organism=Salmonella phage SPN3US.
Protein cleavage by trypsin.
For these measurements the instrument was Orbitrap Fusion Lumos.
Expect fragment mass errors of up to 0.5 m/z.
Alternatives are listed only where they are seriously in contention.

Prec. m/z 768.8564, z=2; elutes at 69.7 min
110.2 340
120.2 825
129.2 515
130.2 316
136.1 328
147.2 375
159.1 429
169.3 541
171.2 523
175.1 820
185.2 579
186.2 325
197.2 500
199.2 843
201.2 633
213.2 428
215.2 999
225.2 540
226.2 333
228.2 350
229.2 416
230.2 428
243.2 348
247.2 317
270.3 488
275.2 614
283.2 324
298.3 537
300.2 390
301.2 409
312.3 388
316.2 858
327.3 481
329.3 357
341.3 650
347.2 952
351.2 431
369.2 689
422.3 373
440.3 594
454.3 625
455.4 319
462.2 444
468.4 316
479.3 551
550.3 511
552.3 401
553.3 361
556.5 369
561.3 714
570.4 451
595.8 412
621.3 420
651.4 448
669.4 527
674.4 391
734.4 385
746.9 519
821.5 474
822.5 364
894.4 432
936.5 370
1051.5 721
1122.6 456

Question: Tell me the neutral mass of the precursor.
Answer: In daltons, 1535.698, from (m/z − 1.00728) × 2.

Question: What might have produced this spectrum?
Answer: {"SDLVDLC(cam)LAAC(cam)DGK": "very strong"}

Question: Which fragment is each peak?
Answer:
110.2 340 unassigned
120.2 825 unassigned
129.2 515 y1-H2O
130.2 316 unassigned
136.1 328 unassigned
147.2 375 y1
159.1 429 unassigned
169.3 541 unassigned
171.2 523 unassigned
175.1 820 a2
185.2 579 unassigned
186.2 325 unassigned
197.2 500 unassigned
199.2 843 unassigned
201.2 633 unassigned
213.2 428 unassigned
215.2 999 unassigned
225.2 540 unassigned
226.2 333 unassigned
228.2 350 unassigned
229.2 416 unassigned
230.2 428 unassigned
243.2 348 unassigned
247.2 317 unassigned
270.3 488 unassigned
275.2 614 unassigned
283.2 324 unassigned
298.3 537 unassigned
300.2 390 unassigned
301.2 409 unassigned
312.3 388 unassigned
316.2 858 b3
327.3 481 unassigned
329.3 357 unassigned
341.3 650 unassigned
347.2 952 unassigned
351.2 431 unassigned
369.2 689 unassigned
422.3 373 unassigned
440.3 594 unassigned
454.3 625 unassigned
455.4 319 unassigned
462.2 444 unassigned
468.4 316 unassigned
479.3 551 y4
550.3 511 y5
552.3 401 unassigned
553.3 361 unassigned
556.5 369 unassigned
561.3 714 unassigned
570.4 451 unassigned
595.8 412 unassigned
621.3 420 y6
651.4 448 unassigned
669.4 527 unassigned
674.4 391 unassigned
734.4 385 y7
746.9 519 unassigned
821.5 474 unassigned
822.5 364 unassigned
894.4 432 y8
936.5 370 unassigned
1051.5 721 unassigned
1122.6 456 y10

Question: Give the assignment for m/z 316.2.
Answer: m/z 316.2 is assigned as b3, that is, the first 3 residues (SDL), charge 1+.

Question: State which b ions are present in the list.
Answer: b3.

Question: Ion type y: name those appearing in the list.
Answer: y1, y4, y5, y6, y7, y8 and y10.